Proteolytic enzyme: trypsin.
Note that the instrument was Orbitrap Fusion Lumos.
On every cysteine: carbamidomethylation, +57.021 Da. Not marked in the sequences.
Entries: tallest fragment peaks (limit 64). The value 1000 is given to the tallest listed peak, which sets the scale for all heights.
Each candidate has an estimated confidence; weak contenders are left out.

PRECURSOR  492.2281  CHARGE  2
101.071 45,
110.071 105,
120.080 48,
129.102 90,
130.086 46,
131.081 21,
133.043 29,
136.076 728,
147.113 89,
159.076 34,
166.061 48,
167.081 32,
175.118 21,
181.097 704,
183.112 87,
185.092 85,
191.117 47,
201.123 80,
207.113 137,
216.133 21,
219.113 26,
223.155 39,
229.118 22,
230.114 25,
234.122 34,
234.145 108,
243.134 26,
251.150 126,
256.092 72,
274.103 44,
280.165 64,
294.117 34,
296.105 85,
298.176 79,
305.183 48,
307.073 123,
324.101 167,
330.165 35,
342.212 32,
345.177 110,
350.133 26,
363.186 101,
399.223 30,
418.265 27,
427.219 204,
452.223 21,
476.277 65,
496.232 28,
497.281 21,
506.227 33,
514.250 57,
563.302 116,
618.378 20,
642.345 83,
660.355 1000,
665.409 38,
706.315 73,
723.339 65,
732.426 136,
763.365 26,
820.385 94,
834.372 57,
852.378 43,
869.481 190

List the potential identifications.
1) YCPSIESK, 99%

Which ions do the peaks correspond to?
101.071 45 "unknown",
110.071 105 "unknown",
120.080 48 "unknown",
129.102 90 "y1-18",
130.086 46 "y1-17",
131.081 21 "unknown",
133.043 29 "imm C(cam)",
136.076 728 "imm Y",
147.113 89 "y1",
159.076 34 "unknown",
166.061 48 "unknown",
167.081 32 "internal PS-18",
175.118 21 "unknown",
181.097 704 "unknown",
183.112 87 "internal SI-18",
185.092 85 "internal PS",
191.117 47 "unknown",
201.123 80 "internal SI",
207.113 137 "unknown",
216.133 21 "y2-18",
219.113 26 "unknown",
223.155 39 "unknown",
229.118 22 "unknown",
230.114 25 "unknown",
234.122 34 "unknown",
234.145 108 "y2",
243.134 26 "internal IE",
251.150 126 "unknown",
256.092 72 "unknown",
274.103 44 "unknown",
280.165 64 "internal PSI-18",
294.117 34 "unknown",
296.105 85 "a2",
298.176 79 "internal PSI",
305.183 48 "unknown",
307.073 123 "unknown",
324.101 167 "b2",
330.165 35 "internal SIE",
342.212 32 "unknown",
345.177 110 "y3-18",
350.133 26 "unknown",
363.186 101 "y3",
399.223 30 "unknown",
418.265 27 "unknown",
427.219 204 "internal PSIE",
452.223 21 "unknown",
476.277 65 "unknown",
496.232 28 "unknown",
497.281 21 "unknown",
506.227 33 "unknown",
514.250 57 "internal PSIES",
563.302 116 "y5",
618.378 20 "unknown",
642.345 83 "y6-18",
660.355 1000 "y6",
665.409 38 "unknown",
706.315 73 "unknown",
723.339 65 "unknown",
732.426 136 "unknown",
763.365 26 "unknown",
820.385 94 "y7",
834.372 57 "unknown",
852.378 43 "unknown",
869.481 190 "unknown"

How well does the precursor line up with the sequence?
m/z (calc) = 492.2288; error = -1.4 ppm.

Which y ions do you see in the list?
y1, y2, y3, y5, y6 and y7.